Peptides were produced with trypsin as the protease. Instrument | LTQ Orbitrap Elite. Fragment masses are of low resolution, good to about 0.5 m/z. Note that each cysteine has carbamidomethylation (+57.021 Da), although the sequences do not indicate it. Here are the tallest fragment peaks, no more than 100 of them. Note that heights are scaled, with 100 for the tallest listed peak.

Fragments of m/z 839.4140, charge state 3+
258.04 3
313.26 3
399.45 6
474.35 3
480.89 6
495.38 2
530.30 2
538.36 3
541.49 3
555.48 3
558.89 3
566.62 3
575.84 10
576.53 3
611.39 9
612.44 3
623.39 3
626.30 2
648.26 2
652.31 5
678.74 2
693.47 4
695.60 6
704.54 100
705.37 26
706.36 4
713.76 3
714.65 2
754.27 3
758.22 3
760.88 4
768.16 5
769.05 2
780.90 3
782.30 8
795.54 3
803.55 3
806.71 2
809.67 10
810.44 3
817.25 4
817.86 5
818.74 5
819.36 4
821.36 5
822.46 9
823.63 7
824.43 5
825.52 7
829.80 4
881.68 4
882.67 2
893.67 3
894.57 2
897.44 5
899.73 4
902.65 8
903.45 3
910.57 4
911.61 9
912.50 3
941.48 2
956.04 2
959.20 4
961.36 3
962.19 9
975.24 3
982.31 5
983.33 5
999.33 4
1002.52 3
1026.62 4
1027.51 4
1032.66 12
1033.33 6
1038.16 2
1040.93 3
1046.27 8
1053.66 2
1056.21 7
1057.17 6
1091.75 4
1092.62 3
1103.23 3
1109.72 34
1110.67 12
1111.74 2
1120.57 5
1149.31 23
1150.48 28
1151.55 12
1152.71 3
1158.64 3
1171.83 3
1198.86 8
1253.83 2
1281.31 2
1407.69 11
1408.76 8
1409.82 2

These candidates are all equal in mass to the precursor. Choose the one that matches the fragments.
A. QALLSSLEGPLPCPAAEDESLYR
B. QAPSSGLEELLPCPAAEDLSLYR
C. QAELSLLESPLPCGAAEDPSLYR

Option A. b and y ion matches: 20 for A, 6 for B and 5 for C.

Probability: 0.99
Annotated peaks: 538.36 (y4) | 782.30 (y6) | 911.61 (y7) | 1053.66 (y9) | 1150.48 (y10) | 575.84 (y10^2+) | 1407.69 (y12) | 704.54 (y12^2+) | 809.67 (y14^2+) | 902.65 (y16^2+) | 1046.27 (y19^2+) | 313.26 (b3) | 1109.72 (b11) | 495.38 (b5-H2O) | 912.50 (y7 13C) | 1110.67 (b11 13C) | 1151.55 (y10 13C) | 1408.76 (y12 13C)